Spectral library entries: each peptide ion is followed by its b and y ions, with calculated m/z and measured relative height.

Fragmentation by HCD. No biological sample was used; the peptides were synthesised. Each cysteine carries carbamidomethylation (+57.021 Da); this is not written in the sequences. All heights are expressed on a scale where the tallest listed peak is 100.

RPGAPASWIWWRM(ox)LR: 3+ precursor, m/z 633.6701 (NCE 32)
m=871.95 i=100 "y14²⁺"
m=823.42 i=95 "b8"
m=637.34 i=62 "b7"
m=175.12 i=57 "y1"
m=936.51 i=46 "b9"
m=732.89 i=22 "b12²⁺"
m=806.40 i=18 "b13²⁺"
m=412.21 i=15 "b8²⁺"
m=550.31 i=15 "b6"
m=759.40 i=14 "y11²⁺"
m=862.95 i=14 "b14²⁺"
m=288.20 i=11 "y2"
m=1122.58 i=9 "b10"
m=382.22 i=8 "b4"
m=435.24 i=8 "y3"
m=468.76 i=8 "b9²⁺"
m=482.25 i=8 "y6²⁺"
m=389.21 i=6 "y5²⁺"
m=561.80 i=6 "b10²⁺"
m=675.35 i=5 "y9²⁺"
m=710.87 i=5 "y10²⁺"
m=777.42 i=5 "y5"
m=794.91 i=5 "y12²⁺"
m=319.17 i=3 "b7²⁺"

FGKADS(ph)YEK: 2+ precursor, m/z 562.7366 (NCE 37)
m=147.11 i=100 "y1"
m=439.22 i=42 "y3"
m=404.23 i=38 "b4"
m=205.10 i=37 "b2"
m=276.16 i=34 "y2"
m=792.28 i=31 "y6"
m=333.19 i=21 "b3"
m=519.26 i=20 "b5"
m=489.20 i=12 "y8²⁺"
m=460.69 i=11 "y7²⁺"
m=606.22 i=10 "y4"
m=977.40 i=10 "y8"
m=721.24 i=3 "y5"
m=920.38 i=2 "y7"

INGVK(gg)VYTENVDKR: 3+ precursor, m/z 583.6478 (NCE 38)
m=303.21 i=100 "y2"
m=1024.51 i=58 "y8"
m=175.12 i=41 "y1"
m=861.44 i=40 "y7"
m=1123.57 i=31 "y9"
m=631.35 i=27 "y5"
m=760.39 i=20 "y6"
m=285.16 i=15 "b3"
m=418.24 i=14 "y3"
m=228.13 i=13 "b2"
m=683.36 i=11 "y10²⁺"
m=761.40 i=7 "y12²⁺"
m=1365.71 i=7 "y10"
m=517.31 i=6 "y4"
m=512.76 i=5 "y8²⁺"
m=562.29 i=4 "y9²⁺"
m=818.43 i=4 "y13²⁺"
m=259.16 i=3 "y4²⁺"
m=732.89 i=2 "y11²⁺"